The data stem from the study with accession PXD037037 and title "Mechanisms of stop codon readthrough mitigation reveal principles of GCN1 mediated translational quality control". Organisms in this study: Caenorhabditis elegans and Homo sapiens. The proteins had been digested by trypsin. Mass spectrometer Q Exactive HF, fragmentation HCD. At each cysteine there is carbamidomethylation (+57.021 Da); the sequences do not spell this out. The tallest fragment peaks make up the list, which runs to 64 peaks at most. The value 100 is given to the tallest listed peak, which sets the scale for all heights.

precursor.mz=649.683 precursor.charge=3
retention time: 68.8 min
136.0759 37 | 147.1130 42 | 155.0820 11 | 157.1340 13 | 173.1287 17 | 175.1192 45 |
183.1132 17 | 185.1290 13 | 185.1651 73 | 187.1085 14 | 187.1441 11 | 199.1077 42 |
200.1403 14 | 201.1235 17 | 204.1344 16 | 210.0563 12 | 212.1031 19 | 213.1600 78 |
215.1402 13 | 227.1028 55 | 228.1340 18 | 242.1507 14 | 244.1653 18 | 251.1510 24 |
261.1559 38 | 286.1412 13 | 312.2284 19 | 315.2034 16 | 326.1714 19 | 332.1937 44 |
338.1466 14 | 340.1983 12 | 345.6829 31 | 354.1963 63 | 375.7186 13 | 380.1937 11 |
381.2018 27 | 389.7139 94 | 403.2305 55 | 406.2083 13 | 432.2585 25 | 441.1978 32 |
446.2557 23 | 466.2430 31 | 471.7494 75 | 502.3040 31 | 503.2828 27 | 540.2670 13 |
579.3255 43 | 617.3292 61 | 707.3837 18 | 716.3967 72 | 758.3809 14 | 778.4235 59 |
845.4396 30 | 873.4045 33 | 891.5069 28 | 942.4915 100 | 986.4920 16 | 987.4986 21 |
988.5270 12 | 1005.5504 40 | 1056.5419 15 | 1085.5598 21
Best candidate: KAEHIQAINPEVDVAAGGK
Est. probability: 99%
Modifications: none; Intensity explained: 73%; Bonds covered: 16 of 18; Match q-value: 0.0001; Organism: Caenorhabditis elegans; Observed mass: 1946.027 Da; Order not fixed by the main ion series: K1-A2, E3-H4
What each peak is: 147.11 y1; 157.13 AI-CO internal; 183.11 b2-NH3; 185.13 AI internal; 187.11 y2-NH3; 199.11 PE-CO internal; 200.14 b2; 204.13 y2; 212.10 NP internal; 227.10 PE internal; 228.13 IN internal; 242.15 IQ internal; 251.15 HI internal; 261.16 y3; 286.14 DVA internal; 326.17 PEV internal; 332.19 y4; 338.15 AEH internal; 345.68 b6-NH3 2+; 354.20 b6 2+; 380.19 EHI internal; 381.20 b7-NH3 2+; 389.71 b7 2+; 403.23 y5; 441.20 PEVD internal; 446.26 b8 2+; 466.24 b4; 471.75 y10 2+; 502.30 y6; 503.28 b9 2+; 540.27 PEVDV internal; 579.33 b5; 617.33 y7; 707.38 b6; 716.40 y8; 778.42 b7; 845.44 y9; 891.51 b8; 942.49 y10; 988.53 b9-NH3; 1005.55 b9; 1056.54 y11